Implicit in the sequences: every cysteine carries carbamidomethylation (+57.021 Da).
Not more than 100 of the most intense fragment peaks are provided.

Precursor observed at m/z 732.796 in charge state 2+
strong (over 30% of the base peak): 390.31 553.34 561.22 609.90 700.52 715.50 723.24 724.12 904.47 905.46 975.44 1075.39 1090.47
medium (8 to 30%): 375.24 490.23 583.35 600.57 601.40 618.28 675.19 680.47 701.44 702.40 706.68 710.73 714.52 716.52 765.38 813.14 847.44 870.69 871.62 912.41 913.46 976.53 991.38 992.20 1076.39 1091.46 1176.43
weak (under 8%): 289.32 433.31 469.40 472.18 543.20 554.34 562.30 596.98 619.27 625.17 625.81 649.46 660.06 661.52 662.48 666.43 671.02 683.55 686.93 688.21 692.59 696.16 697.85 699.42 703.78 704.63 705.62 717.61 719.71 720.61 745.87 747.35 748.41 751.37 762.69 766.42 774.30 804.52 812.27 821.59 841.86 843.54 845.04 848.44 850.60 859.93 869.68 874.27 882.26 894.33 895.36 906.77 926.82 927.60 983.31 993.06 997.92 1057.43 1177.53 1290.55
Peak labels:
- 724.12: p-H2O(2+)
- 904.47: y7
- 609.90: y10(2+)
- 700.52: y5
- 1090.47: y9
- 390.31: y3
- 975.44: y8
- 553.34: y4
- 905.46: y7 iso1
- 561.22: b5
- 1075.39: b9
- 701.44: y5 iso1
- 847.44: y6
- 912.41: b8
- 765.38: b7
- 976.53: y8 iso1
- 1076.39: b9 iso1
- 1091.46: y9 iso1
- 1176.43: b10
- 490.23: b4
- 375.24: b3
- 913.46: b8 iso1
- 618.28: b6
- 848.44: y6 iso1
- 895.36: b8-NH3
- 554.34: y4 iso1
- 1057.43: b9-H2O
- 747.35: b7-H2O
- 289.32: y2
- 1290.55: b11
- 472.18: b4-H2O
- 894.33: b8-H2O
- 619.27: b6 iso1
- 562.30: b5 iso1
- 543.20: b5-H2O
- 766.42: b7 iso1
- 1177.53: b10 iso1
Hits: {"DMQDAGM[Oxidation]FYTNR": 0.99}
Elemental formula: C60H89N17O22S2 | Calculated mass: 1463.5809 Da | Explained intensity: 62% | Bond coverage: 10 of 11 | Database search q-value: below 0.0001 | Measured neutral mass: 1463.577 Da | Order not shown by the fragments: D1-M2

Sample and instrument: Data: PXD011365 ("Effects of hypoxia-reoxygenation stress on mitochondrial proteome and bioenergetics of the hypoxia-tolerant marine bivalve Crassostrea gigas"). Species sampled: Magallana gigas. Recorded for this sample: material: gill mitochondria; extract: phosphoprotein-enriched mitochondrial proteins. Enzyme: trypsin. Expect fragment mass errors of up to 0.5 m/z.